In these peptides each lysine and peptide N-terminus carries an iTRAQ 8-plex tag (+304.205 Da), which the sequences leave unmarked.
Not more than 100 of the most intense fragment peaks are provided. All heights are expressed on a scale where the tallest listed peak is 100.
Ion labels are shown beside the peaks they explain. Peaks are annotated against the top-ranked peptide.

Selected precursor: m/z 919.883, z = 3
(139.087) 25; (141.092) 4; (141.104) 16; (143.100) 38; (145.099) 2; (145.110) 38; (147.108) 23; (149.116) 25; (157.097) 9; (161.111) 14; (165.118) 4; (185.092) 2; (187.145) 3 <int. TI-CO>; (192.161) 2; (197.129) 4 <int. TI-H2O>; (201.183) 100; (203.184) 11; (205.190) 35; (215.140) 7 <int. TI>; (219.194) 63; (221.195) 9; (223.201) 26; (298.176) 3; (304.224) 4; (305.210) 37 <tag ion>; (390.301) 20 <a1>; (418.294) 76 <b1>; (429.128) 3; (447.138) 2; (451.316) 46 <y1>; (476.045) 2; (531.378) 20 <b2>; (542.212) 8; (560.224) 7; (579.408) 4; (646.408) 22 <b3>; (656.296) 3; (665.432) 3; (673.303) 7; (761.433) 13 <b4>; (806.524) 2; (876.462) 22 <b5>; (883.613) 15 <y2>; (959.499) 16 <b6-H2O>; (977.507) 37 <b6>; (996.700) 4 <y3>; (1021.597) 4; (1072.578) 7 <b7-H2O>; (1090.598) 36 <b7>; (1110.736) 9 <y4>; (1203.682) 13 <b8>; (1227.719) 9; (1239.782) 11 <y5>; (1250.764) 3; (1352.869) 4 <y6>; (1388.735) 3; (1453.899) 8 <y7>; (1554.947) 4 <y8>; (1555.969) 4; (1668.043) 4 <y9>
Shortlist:
#1 ILDDDTIITTLENLKK	0.99
Chemical formula: C102[13C]21H213N28[15N]3O38
Theoretical neutral mass: 2756.6303 Da
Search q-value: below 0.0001
Organism: Acanthochromis polyacanthus
Neutral mass: 2756.627 Da
Residues whose order the peaks leave open: none

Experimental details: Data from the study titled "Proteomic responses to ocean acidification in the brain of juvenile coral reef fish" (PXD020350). The origin of the sample is Acanthochromis polyacanthus. Experimental condition: material: whole brain; time: juvenile, 5 weeks old; extract: protein, tryptic peptides, SCX fractionated; mixed channels: control and elevated CO2 (short-term, long-term, inter-generational) for sensitive and tolerant parental phenotypes. Enzyme: trypsin. The instrument used was Q Exactive HF.